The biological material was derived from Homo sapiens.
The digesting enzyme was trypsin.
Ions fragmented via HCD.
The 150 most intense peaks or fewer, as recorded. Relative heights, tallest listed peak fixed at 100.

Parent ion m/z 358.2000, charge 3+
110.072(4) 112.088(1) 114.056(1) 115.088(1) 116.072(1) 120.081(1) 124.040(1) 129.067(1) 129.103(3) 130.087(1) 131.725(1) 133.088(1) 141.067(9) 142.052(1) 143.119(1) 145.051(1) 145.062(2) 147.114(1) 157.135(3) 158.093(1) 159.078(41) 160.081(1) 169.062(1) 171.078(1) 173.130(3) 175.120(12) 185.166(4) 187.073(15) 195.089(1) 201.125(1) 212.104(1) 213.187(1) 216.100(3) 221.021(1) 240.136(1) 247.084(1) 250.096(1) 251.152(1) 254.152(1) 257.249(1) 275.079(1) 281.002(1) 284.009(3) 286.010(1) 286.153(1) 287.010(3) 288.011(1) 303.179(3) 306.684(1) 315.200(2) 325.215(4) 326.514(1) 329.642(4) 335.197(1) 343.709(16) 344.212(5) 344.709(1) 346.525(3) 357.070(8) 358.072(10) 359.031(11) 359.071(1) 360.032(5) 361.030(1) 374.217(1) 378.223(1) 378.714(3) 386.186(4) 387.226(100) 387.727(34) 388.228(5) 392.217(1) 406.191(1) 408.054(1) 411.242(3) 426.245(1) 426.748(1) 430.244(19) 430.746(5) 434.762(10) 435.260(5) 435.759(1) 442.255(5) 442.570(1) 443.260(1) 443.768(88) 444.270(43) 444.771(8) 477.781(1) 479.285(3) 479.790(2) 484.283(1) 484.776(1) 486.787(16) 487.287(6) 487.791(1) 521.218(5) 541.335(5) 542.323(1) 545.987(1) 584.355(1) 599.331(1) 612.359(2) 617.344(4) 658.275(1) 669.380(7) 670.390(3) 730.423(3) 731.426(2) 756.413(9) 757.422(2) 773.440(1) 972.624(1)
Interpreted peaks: 175.120 y1 +R, 303.179 y2 +Q, 315.200 y5²⁺ +AVR, 343.709 y6²⁺ +G, 773.440 y7 +S, 387.226 y7²⁺, 443.768 y8²⁺ +L, 479.285 y9²⁺ +A, 187.073 b2 +DA, 158.093 y1-NH3, 286.153 y2-NH3, 442.255 y3-NH3, 612.359 y5-NH3, 306.684 y5-NH3²⁺, 669.380 y6-NH3, 335.197 y6-NH3²⁺, 756.413 y7-NH3, 378.223 y7-H2O²⁺, 378.714 y7-NH3²⁺, 434.762 y8-H2O²⁺, 169.062 b2-H2O, 159.078 a2, 129.067 internal GA, 145.062 internal SG, 173.130 internal LS-CO, 201.125 internal LS, 216.100 internal SGA, 112.088 Imm-R-NH3, 160.081 a2+i, 344.212 y6²⁺+i, 387.727 y7²⁺+i, 388.228 y7²⁺+2i, 435.260 y8-H2O²⁺+i, 435.759 y8-H2O²⁺+2i, 443.260 y3-NH3+i, 444.270 y8²⁺+i, 444.771 y8²⁺+2i, 479.790 y9²⁺+i, 757.422 y7-NH3+i
Leading candidate: DALSGAVRQR
Certainty: probable
Modified residues: none; Elemental formula: C43H77N17O15; Monoisotopic mass: 1071.5785 Da; Backbone bonds with an ion: 7 of 9; Precursor neutral mass: 1071.578 Da; Order not fixed by the main ion series: A6-R8